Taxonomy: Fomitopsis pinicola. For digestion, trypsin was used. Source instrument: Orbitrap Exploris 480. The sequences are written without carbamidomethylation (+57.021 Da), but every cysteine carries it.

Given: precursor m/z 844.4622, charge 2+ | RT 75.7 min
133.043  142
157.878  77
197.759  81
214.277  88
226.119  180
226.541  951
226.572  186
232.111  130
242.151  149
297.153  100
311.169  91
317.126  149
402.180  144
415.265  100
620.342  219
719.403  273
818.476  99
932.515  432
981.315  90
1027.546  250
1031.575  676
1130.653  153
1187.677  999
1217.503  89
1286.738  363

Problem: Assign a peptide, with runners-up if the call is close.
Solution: GALCVGVVNVVGSTISR
Probability: 0.99

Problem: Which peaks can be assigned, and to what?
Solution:
m/z 133.043: imm C(cam)
m/z 242.151: b3
m/z 317.126: internal-CVG
m/z 402.180: b4
m/z 620.342: y6
m/z 719.403: y7
m/z 818.476: y8
m/z 932.515: y9
m/z 1031.575: y10
m/z 1130.653: y11
m/z 1187.677: y12
m/z 1286.738: y13